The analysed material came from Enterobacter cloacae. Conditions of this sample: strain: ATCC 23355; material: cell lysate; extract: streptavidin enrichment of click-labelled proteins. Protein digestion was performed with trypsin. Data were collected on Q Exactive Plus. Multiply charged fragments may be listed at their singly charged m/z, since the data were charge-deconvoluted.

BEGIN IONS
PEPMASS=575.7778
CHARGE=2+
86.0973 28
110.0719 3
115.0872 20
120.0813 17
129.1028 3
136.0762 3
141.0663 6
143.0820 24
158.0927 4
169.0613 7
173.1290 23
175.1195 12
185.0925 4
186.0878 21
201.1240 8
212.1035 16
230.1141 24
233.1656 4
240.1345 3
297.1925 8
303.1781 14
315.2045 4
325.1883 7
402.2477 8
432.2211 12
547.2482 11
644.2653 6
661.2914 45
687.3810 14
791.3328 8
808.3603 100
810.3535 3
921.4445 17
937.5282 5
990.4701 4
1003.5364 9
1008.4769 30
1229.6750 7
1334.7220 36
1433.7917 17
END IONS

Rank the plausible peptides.
AASLFNDEQR - 99%

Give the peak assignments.
mz,ion
808.3603,y6
661.2914,y5
1008.4769,y8
86.0973,imm. L/I
230.1141,b3
143.0820,b2
173.1290,SL-CO internal
115.0872,a2
921.4445,y7
120.0813,imm. F
212.1035,b3-H2O
303.1781,y2
432.2211,y3
175.1195,y1
547.2482,y4
201.1240,SL internal
791.3328,y6-NH3
325.1883,b4-H2O
644.2653,y5-NH3
158.0927,y1-NH3
990.4701,y8-H2O